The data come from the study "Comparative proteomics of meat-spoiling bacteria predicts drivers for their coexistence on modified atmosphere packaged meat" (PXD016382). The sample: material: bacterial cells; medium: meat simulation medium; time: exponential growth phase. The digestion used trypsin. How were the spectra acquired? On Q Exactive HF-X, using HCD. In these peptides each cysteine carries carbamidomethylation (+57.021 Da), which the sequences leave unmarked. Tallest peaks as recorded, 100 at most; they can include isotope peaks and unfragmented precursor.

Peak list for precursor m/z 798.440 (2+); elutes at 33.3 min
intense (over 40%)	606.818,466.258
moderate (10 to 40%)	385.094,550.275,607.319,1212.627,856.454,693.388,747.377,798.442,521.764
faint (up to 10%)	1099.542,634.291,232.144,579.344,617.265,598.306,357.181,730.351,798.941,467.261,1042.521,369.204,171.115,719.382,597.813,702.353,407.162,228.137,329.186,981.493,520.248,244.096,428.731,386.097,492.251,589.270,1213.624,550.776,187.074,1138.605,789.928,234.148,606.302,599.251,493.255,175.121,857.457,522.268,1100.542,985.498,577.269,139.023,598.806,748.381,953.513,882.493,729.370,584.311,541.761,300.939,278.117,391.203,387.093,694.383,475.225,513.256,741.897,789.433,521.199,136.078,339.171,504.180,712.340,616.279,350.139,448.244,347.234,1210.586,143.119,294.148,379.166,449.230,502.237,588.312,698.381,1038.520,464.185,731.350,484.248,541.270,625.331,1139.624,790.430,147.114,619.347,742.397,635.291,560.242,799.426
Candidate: LSGTVNAAHQAAQLSK, probable, 90%
Modified residues: none; Molecular formula: C67H114N22O23; Calculated monoisotopic mass: 1594.8427 Da; Share of listed intensity explained: 3%; Bonds covered: 9 of 15; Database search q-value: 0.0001; Protein's organism: Carnobacterium maltaromaticum; Measured neutral mass: 1594.865 Da; Residues the ladder does not order: G3-T4, N6-A7, H9-Q13
Explained peaks:
  147.114 y1
  234.148 y2
  347.234 y3
  882.493 y8
  953.513 y9
  1138.605 y11
  619.347 y12++
  698.381 y14++
  741.897 y15++
  625.331 b7-H2O
  789.433 precursor-H2O++
  789.928 precursor-NH3++
  742.397 y15++ isotope
  790.430 precursor-NH3++ isotope